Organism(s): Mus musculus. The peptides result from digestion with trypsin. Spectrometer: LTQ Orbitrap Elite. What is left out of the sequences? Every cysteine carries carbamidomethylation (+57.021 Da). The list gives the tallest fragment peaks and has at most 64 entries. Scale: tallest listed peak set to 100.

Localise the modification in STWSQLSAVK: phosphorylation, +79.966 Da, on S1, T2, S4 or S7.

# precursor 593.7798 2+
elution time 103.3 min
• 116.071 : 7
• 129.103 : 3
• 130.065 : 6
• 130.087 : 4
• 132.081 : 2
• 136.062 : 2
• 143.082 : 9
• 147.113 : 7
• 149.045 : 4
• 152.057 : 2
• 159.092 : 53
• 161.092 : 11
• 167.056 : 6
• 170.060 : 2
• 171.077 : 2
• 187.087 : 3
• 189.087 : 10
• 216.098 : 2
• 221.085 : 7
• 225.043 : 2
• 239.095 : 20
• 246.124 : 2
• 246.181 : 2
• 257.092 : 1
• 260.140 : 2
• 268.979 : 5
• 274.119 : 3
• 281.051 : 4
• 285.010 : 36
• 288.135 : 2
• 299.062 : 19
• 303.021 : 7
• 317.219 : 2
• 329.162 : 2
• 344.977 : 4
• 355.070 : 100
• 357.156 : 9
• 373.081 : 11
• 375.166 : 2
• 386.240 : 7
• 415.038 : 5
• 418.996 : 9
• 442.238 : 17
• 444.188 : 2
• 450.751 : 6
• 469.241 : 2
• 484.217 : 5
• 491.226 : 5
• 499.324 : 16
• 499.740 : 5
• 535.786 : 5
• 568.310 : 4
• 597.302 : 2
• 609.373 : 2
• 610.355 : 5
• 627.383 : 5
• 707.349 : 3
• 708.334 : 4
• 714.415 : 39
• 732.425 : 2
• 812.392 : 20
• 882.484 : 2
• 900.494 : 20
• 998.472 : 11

The site of modification is S7; the peptide is STWSQLS(ph)AVK. Checked against y4 at 484.217 and y5 at 597.302: S7 fits, no fit for S4. S7 fits b2 at 189.087, y7 at 812.392 and y8 at 998.472; the alternative, T2, fails to. Localization to S7 is in line with b2 at 189.087, y7 at 812.392 and y8 at 998.472; localization to S1 is not.

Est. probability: 99%
Peak assignments: 147.113 -> y1, 246.181 -> y2, 317.219 -> y3, 484.217 -> y4, 597.302 -> y5, 812.392 -> y7, 998.472 -> y8, 499.740 -> y8²⁺, 189.087 -> b2, 375.166 -> b3, 129.103 -> y1-H2O, 130.087 -> y1-NH3, 386.240 -> y4-H3PO4, 499.324 -> y5-H3PO4, 627.383 -> y6-H3PO4, 707.349 -> y6-H2O, 708.334 -> y6-NH3, 714.415 -> y7-H3PO4, 900.494 -> y8-H3PO4, 450.751 -> y8-H3PO4²⁺, 491.226 -> y8-NH3²⁺, 171.077 -> b2-H2O, 357.156 -> b3-H2O, 444.188 -> b4-H2O, 161.092 -> a2, 216.098 -> int(SQ), 246.124 -> int(WS-CO), 260.140 -> int(TW-CO), 274.119 -> int(WS), 288.135 -> int(TW), 159.092 -> immonium W